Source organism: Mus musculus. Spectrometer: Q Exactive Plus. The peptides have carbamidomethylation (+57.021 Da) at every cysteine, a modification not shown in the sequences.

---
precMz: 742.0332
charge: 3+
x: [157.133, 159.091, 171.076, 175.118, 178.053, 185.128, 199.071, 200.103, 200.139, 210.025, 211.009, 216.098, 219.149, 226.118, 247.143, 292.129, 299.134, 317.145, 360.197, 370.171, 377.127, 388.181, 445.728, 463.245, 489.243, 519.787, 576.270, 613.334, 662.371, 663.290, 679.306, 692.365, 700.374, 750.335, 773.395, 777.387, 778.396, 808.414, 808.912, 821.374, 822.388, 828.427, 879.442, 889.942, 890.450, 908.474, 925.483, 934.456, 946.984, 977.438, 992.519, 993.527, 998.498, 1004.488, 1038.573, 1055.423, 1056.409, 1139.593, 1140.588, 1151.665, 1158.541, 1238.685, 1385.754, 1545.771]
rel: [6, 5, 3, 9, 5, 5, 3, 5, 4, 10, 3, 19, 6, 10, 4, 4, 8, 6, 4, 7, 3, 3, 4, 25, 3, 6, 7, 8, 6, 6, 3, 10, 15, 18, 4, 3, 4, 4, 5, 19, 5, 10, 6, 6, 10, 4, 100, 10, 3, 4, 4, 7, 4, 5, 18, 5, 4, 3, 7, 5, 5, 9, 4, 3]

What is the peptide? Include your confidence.
TNTAYQCFSILPQSSTHIR
Posterior probability: 99%
Other candidates: none close

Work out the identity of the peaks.
175.118: y1
199.071: b2-NH3
216.098: b2
226.118: int(PQ)
292.129: int(YQ)
299.134: b3-H2O
317.145: b3
370.171: b4-H2O
388.181: b4
463.245: y8^2
519.787: y9^2
613.334: y5
679.306: b6
700.374: y6
773.395: y13^2
828.427: y7
925.483: y8
1038.573: y9
1055.423: b9-H2O
1056.409: b9-NH3
1151.665: y10
1238.685: y11
1385.754: y12
1545.771: y13

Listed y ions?
y1, y5, y6, y7, y8, y9, y10, y11, y12 and y13.